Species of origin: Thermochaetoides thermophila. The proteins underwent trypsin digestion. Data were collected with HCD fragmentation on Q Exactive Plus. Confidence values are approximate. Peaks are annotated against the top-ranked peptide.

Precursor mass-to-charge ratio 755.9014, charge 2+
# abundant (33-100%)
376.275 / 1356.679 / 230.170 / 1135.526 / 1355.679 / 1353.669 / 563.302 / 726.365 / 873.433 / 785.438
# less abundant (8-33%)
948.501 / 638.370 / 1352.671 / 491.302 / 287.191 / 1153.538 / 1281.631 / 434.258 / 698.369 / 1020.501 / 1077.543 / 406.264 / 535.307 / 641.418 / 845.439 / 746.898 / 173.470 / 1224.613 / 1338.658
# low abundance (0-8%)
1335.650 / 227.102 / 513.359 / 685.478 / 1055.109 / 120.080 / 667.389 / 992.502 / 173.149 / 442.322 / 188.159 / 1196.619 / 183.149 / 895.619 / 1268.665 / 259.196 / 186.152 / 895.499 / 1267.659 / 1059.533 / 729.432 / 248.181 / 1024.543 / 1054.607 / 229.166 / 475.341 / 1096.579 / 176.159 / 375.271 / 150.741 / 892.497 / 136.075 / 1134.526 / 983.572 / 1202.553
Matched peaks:
  376.275 y1
  491.302 y2
  638.370 y3
  785.438 y4
  948.501 y5
  1077.543 y6
  1224.613 y7
  287.191 b1
  434.258 b2
  563.302 b3
  726.365 b4
  873.433 b5
  1020.501 b6
  1135.526 b7
  1059.533 y6-H2O
  259.196 a1
  406.264 a2
  535.307 a3
  698.369 a4
  845.439 a5
  992.502 a6
  746.898 p-H2O²⁺
  120.080 immonium F
  136.075 immonium Y
  230.170 cleaved tag
Putative peptide: (+229.16)-GFEYFFDK(+229.16) (almost certain)
Formula: C69[13C]8H105N11[15N]2O18
Mass error: -1.8 ppm
Protein: Elongation factor 1-gamma-like protein (CTHT_0067860, G0SGX0)
Residues: 169-176
Observed mass: 1509.788 Da
Stretches of unproven order: none